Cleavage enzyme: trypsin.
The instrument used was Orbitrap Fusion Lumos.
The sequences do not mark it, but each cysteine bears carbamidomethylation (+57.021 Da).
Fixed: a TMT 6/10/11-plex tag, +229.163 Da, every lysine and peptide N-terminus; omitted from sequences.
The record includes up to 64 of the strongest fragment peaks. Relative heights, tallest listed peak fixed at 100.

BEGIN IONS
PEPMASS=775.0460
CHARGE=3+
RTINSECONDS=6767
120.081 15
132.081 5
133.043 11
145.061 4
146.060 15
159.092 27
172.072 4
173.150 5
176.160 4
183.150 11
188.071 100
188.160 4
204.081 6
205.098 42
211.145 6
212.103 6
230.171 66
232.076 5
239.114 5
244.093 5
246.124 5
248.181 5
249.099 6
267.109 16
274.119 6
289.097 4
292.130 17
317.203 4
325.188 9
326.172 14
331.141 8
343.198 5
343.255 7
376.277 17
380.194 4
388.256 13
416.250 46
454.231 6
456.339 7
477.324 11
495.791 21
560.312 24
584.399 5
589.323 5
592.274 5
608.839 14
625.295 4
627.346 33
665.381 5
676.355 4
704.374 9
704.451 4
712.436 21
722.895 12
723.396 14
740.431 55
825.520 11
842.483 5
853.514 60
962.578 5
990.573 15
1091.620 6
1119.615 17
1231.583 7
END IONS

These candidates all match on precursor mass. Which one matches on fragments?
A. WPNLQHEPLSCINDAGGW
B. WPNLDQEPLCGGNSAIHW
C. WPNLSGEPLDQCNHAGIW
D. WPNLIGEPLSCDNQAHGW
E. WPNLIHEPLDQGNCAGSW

WPNLIHEPLDQGNCAGSW, labeled E. Count of matched b and y ions: 4 for A, 4 for B, 4 for C, 5 for D and 13 for E.

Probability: 99%
Peak annotations: {"imm C(cam)": 133.043, "internal GS": 145.061, "imm W": 159.092, "internal GN": 172.072, "internal PL-CO": 183.150, "internal CA-CO": 204.081, "y1": 205.098, "internal PL": 211.145, "internal PN": 212.103, "intact tag": 230.171, "internal CA": 232.076, "internal HE-CO": 239.114, "internal DQ": 244.093, "internal HE-H2O": 249.099, "internal HE": 267.109, "y2-H2O": 274.119, "internal CAG": 289.097, "y2": 292.130, "internal PNL": 325.188, "internal PLD": 326.172, "y3-H2O": 331.141, "internal IHE": 380.194, "a1": 388.256, "b1": 416.250, "internal PLDQ": 454.231, "b6^2": 495.791, "b7^2": 560.312, "b8^2": 608.839, "internal PLDQGN": 625.295, "b3": 627.346, "b9^2": 665.381, "internal PNLIHE": 704.374, "a4": 712.436, "b10^2": 722.895, "b10^2 13C": 723.396, "b4": 740.431, "a5": 825.520, "b5": 853.514, "a6": 962.578, "b6": 990.573, "a7": 1091.620, "b7": 1119.615}